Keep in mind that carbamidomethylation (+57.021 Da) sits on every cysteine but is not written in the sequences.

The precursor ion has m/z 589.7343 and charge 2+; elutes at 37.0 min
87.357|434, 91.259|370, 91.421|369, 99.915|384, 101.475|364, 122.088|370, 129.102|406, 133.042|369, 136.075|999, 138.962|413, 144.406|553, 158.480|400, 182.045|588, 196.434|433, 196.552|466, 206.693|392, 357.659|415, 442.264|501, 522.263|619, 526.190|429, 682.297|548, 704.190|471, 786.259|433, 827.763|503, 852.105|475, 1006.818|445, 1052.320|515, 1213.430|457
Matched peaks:
136.08	imm Y
522.26	y4
682.30	y5
133.04	imm C(cam)
First choice: DM[Oxidation]AYCPYSR, probability 90%
Mods: oxidation on M2
Monoisotopic mass: 1177.4532 Da
Precursor error: +0.7 ppm
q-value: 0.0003
Taxon: Sparus aurata
Observed mass: 1177.454 Da
Order taken from the database: D1-Y4, P6-R9

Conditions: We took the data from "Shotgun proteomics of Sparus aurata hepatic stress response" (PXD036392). Derived from Sparus aurata. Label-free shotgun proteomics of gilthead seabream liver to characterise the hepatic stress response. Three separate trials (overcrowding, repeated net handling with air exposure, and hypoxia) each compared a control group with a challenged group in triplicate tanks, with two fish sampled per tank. The sample: material: liver; trial: net handling; time: 45 days. For digestion, trypsin was used. Spectra from Q Exactive.